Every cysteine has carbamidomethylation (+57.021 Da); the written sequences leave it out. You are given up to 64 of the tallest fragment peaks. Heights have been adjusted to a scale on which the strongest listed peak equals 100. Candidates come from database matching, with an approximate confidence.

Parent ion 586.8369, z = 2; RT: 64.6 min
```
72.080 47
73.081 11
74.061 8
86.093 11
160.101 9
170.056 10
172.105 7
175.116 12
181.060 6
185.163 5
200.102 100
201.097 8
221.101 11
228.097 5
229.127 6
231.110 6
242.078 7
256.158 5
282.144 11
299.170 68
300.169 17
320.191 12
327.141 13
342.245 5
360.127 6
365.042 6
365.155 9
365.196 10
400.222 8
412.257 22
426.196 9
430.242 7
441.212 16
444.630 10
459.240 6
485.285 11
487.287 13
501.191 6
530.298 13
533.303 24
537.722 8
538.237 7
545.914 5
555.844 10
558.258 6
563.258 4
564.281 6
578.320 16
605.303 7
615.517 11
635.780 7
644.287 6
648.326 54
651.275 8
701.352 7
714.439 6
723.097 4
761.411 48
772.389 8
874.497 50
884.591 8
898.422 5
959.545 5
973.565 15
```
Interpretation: (+43.01)-GVVIIDGTTVR (confidence 85%)
Mods: carbamylation on the N-terminus | Chemical formula: C50H89N15O17 | Mass error: +2.7 ppm | Matched intensity: 54% | Bond coverage: 6 of 10 | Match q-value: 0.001 | Protein: EF-hand domain-containing protein (L484_002674, W9RFZ5)
Annotated peaks:
mz,ion
200.102,b2+
299.170,b3+
648.326,y6+
874.497,y8+
761.411,y7+
72.080,immonium V
533.303,y5+
412.257,b4+
578.320,precursor-NH3++
973.565,y9+
487.287,y9++
175.116,y1+
172.105,a2+

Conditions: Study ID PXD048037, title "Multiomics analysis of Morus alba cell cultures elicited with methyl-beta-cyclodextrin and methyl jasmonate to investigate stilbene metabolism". The biological source of the sample is Morus alba. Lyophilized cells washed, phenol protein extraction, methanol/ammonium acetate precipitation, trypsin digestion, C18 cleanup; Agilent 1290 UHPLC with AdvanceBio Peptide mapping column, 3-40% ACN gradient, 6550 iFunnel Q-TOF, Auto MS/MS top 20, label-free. Sample details: material: suspension culture cells; extract: total protein, phenol extraction, tryptic digest. For digestion, trypsin was used. The peptide ions were fragmented by CID; the mass spectrometer was 6550 iFunnel Q-TOF LC/MS.